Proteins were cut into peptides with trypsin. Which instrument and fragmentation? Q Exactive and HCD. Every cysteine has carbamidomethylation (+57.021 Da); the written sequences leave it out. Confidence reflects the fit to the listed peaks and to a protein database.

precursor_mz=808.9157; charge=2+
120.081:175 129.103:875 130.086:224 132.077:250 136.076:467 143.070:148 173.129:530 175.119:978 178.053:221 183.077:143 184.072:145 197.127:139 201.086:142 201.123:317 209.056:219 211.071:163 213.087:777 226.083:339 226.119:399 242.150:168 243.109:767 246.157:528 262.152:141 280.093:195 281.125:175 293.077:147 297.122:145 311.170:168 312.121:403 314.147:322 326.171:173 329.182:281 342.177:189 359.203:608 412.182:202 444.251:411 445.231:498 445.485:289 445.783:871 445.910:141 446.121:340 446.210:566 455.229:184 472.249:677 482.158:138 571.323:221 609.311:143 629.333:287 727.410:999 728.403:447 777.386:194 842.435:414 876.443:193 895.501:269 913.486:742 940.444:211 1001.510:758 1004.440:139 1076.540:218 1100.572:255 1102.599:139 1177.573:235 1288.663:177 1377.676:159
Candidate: SLQSTVGTDVAAQPSR
Certainty: very strong
Close rivals: none
Intensity explained: 25%
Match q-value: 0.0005
Annotated peaks: y1 (175.119); y10 (1001.510); y3 (359.203); a2 (173.129); y7 (728.403); b2 (201.123); y6 (629.333); b3 (329.182); y11 (1100.572); y3-NH3 (342.177); y13 (1288.663); b3-H2O (311.170); int(VAA) (242.150); y2 (262.152)